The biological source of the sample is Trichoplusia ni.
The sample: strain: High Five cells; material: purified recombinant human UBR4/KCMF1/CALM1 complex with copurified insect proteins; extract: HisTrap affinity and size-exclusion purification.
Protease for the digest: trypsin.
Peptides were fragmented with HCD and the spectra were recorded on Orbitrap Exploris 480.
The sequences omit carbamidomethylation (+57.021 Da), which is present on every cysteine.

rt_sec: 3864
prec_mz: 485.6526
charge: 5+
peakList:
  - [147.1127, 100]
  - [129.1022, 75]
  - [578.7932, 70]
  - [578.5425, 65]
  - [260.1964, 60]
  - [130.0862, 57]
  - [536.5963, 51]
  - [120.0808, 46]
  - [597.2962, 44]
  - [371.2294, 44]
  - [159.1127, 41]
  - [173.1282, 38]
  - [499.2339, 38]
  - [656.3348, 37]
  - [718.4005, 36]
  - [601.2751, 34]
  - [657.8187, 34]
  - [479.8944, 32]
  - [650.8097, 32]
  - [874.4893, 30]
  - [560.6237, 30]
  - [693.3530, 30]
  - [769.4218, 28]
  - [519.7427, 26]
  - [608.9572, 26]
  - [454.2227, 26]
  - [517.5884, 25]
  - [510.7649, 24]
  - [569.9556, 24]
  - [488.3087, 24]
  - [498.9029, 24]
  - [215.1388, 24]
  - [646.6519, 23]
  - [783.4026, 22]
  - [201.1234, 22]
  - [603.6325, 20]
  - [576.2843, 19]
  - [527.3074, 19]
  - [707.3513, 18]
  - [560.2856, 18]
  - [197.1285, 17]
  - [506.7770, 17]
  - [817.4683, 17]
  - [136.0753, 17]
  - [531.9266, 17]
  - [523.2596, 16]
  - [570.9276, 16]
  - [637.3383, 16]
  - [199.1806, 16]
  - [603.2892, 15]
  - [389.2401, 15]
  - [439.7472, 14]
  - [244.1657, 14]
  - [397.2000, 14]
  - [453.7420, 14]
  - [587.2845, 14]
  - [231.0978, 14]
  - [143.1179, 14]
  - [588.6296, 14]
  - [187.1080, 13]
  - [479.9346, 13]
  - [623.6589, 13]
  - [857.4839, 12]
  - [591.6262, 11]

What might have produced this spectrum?
1) IIREDAAHNMYVHGVTEVEIK [firm]

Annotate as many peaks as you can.
y1 (147.1127), y2 (260.1964), y3 (389.2401), y4 (488.3087), y6 (718.4005), y7 (817.4683), y8 (874.4893), y11 2+ (637.3383), b7 (769.4218), b8 2+ (453.7420), b9 2+ (510.7649), b10 2+ (576.2843), b11 2+ (657.8187), b12 2+ (707.3513), b13 3+ (517.5884), b14 3+ (536.5963), y1-H2O (129.1022), y1-NH3 (130.0862), y3-H2O (371.2294), a2 (199.1806), Imm-Y (136.0753)

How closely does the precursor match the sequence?
The theoretical m/z is 485.6526, which gives an error of 0.0 ppm.

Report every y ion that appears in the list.
y1, y2, y3, y4, y6, y7, y8 and y11.

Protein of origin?
Kinesin-like protein (LOC113498683, A0A7E5W254), residues 247 to 267.